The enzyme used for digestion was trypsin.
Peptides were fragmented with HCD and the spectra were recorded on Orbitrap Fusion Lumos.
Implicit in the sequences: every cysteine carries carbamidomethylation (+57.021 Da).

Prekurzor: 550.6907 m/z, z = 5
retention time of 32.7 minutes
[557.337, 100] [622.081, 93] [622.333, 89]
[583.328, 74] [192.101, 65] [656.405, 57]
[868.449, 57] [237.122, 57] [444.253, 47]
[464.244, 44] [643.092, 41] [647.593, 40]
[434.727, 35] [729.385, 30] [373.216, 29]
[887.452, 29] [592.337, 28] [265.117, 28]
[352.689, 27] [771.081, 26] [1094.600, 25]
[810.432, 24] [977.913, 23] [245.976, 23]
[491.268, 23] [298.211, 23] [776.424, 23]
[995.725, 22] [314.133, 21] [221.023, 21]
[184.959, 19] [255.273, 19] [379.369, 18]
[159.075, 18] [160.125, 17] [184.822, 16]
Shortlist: {"YTGTEQQHLKGNNIALIFEKTSTR": "90%"}
PTMs: none
Calculated monoisotopic mass: 2748.4195 Da
Intensity explained: 31%
Bond coverage: 8 of 23
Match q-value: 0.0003
Neutral mass: 2748.417 Da
Residues whose order the peaks leave open: Y1-T2, G3-T4, E5-I14, F18-E19, T21-R24
Peak annotations: [(464.244, "y4"), (592.337, "y5"), (868.449, "y7"), (434.727, "y7++"), (491.268, "y8++"), (1094.600, "y9"), (583.328, "y10++"), (776.424, "y20+++"), (265.117, "b2"), (237.122, "a2"), (298.211, "IAL internal")]